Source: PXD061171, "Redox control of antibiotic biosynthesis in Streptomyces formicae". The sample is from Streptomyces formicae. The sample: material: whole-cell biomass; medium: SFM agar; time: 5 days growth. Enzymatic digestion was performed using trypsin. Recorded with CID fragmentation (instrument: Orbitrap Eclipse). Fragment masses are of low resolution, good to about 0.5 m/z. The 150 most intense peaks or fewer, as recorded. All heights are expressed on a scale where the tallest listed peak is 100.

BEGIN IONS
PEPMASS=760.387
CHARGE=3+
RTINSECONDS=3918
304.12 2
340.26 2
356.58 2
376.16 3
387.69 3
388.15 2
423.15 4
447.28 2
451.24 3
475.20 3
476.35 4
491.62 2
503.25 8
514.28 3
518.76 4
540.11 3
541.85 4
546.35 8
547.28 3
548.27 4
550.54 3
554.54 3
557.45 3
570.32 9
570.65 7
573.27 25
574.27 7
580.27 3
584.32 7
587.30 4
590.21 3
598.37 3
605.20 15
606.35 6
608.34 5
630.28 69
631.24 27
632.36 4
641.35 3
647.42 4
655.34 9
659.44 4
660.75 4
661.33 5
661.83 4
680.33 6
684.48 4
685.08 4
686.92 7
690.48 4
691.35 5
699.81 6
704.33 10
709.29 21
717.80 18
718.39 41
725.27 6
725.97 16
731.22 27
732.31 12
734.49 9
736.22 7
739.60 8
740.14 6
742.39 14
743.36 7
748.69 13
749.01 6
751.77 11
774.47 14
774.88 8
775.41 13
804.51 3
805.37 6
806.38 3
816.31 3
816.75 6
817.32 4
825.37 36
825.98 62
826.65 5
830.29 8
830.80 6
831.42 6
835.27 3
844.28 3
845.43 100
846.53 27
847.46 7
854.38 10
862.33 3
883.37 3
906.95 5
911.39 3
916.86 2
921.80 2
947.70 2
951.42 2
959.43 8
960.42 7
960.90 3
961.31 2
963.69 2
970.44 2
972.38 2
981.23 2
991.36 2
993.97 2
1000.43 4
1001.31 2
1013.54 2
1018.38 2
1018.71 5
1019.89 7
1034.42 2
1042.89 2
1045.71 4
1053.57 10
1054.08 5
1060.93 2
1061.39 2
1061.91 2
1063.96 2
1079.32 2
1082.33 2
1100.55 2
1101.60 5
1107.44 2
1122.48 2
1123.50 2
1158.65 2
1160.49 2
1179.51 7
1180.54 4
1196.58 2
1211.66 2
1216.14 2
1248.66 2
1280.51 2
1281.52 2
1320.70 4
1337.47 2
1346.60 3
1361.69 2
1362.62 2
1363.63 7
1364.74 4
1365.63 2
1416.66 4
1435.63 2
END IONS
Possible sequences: {"(tmtpro)-AVALDAPGTGYEVTGPDGER": "secure"}
Elemental formula: C92[13C]7H156N24[15N]2O35
Matched intensity: 42%
Backbone bonds with an ion: 13 of 19
Source protein: Adenosylcobinamide kinase (KY5_2157, A0A291Q6Q4)
Position in protein: 108-127
Protein's organism: Streptomyces formicae
Order taken from the database: V2-A3, P7-G8, E12-V13, P16-G18, E19-R20
Peak assignments:
y2+	304.12
y5+	573.27
y6+	630.28
y7+	731.22
y9+	959.43
y10+	1122.48
y11+	1179.51
y12+	1280.51
y14++	717.80
b1+	376.16
b3+	546.35
b4+	659.44
b5+	774.47
b6+	845.43
b11+	1320.70
b14++	825.37
b15++	854.38
b10-H2O++	570.32
a2+	447.28
y14-NH3++ or y14-H2O++	709.29
b3+ M+1	547.28
y5+ M+1	574.27
y6+ M+1	631.24
y7+ M+1	732.31
b6+ M+1	846.53
y10+ M+1	1123.50
y11+ M+1	1180.54
y12+ M+1	1281.52